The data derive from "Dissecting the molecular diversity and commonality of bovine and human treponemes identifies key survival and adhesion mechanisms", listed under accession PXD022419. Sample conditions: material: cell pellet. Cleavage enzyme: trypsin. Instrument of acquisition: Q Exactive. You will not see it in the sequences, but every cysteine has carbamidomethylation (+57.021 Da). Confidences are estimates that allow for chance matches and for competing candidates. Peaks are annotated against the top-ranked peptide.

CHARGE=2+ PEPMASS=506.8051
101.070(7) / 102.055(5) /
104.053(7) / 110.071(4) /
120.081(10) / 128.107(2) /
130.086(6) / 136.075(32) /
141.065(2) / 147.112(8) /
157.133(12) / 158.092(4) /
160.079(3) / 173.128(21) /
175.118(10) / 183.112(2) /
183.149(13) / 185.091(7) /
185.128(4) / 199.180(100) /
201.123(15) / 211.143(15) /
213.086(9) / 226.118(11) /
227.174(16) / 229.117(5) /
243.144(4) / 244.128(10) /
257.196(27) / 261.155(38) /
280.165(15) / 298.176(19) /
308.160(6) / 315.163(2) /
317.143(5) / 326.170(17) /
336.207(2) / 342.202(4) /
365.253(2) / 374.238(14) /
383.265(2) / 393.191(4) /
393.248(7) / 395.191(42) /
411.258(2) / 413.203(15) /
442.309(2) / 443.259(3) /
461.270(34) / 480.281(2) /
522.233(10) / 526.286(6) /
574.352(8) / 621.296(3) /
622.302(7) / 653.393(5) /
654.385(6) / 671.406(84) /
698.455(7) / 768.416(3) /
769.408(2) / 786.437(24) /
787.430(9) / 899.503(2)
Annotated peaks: y(1)-NH3 (130.086) | y(1) (147.112) | int(LS-CO) (173.128) | int(LS-H2O) (183.112) | int(PL-CO) (183.149) | int(DP-CO) (185.091) | a(2) (199.180) | int(LS) (201.123) | int(PL) (211.143) | int(DP) (213.086) | b(2) (227.174) | int(ID) (229.117) | y(2)-H2O (243.144) | y(2)-NH3 (244.128) | y(2) (261.155) | int(PLS-H2O) (280.165) | int(PLS) (298.176) | int(SIN) (315.163) | int(IDP) (326.170) | y(6)²⁺ (336.207) | b(3) (342.202) | y(3) (374.238) | int(PLSI) (411.258) | int(DPLS) (413.203) | y(4)-H2O (443.259) | y(4) (461.270) | y(5) (574.352) | y(6)-H2O (653.393) | y(6)-NH3 (654.385) | y(6) (671.406) | y(7)-H2O (768.416) | y(7)-NH3 (769.408) | y(7) (786.437)
Suggested sequence: IIDPLSINK (secure, 99%)
Backbone bonds with an ion: 7 of 8